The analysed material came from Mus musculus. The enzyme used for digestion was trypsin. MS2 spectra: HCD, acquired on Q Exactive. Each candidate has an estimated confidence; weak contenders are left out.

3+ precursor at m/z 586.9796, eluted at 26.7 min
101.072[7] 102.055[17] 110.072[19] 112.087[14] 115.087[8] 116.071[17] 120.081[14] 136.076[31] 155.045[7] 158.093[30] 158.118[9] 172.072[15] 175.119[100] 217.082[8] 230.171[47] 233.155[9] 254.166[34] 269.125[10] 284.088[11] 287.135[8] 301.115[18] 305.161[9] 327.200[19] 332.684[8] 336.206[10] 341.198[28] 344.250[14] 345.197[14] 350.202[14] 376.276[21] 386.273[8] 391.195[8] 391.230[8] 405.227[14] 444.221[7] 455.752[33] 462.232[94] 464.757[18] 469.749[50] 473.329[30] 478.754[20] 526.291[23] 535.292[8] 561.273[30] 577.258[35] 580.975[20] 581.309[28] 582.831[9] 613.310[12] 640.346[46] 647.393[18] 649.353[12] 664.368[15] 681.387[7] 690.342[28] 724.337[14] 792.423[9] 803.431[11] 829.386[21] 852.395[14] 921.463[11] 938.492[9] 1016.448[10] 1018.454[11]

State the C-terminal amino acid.
Residue: arginine (R).

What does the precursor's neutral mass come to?
The m/z less the proton mass (1.00728), all multiplied by 3, is 1757.917 Da.

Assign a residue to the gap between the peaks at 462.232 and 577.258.
The observed gap, 115.026, agrees with the residue mass of aspartate (D), 115.027.

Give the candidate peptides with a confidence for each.
SRRVAEQELLDASER, probability 90%

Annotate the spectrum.
175.119 y1
391.195 y3
462.232 y4
577.258 y5
690.342 y6
803.431 y7
350.202 b6²⁺
478.754 b8²⁺
535.292 b9²⁺
649.353 b11²⁺
158.093 y1-NH3
287.135 y2-NH3
444.221 y4-H2O
681.387 b6-H2O
341.198 b6-H2O²⁺
405.227 b7-H2O²⁺
938.492 b8-H2O
469.749 b8-H2O²⁺
526.291 b9-H2O²⁺
582.831 b10-H2O²⁺
640.346 b11-H2O²⁺
580.975 precursor-H2O³⁺
217.082 internal-SE
101.072 Q immonium
102.055 E immonium
112.087 R-NH3 immonium
581.309 precursor-H2O³⁺+i

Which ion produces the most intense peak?
The ion y1 accounts for m/z 175.119: the last residue (R), charge 1+.

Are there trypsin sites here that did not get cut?
Missed sites: 2, after R2 and R3.